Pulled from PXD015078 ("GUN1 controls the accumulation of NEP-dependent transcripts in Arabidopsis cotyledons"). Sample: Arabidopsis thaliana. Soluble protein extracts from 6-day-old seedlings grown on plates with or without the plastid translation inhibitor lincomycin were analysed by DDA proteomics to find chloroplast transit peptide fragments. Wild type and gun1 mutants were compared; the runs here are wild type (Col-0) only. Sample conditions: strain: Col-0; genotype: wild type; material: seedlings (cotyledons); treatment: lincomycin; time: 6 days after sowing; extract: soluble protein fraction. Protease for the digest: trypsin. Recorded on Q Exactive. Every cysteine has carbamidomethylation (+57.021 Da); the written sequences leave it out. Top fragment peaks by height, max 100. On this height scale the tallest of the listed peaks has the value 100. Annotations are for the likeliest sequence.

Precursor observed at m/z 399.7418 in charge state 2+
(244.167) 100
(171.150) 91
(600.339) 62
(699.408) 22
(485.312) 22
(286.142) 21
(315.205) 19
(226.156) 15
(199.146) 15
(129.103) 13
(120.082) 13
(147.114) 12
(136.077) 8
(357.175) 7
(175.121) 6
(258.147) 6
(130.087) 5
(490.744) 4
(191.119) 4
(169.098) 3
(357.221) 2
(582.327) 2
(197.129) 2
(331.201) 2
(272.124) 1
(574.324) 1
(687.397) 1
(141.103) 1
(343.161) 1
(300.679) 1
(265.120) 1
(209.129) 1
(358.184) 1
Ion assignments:
147.11  y1
244.17  y2
315.21  y3
485.31  y5
600.34  y6
699.41  y7
199.15  b2
129.10  y1-H2O
130.09  y1-NH3
226.16  y2-H2O
582.33  y6-H2O
171.15  a2
141.10  int. AP-CO
169.10  int. AP
272.12  int. VDG
286.14  int. DGL
Possible identities:
1. VVDGLAPK (prob. 99%)
Modified residues: none
Calculated mass: 797.4647 Da
Matched intensity: 87%
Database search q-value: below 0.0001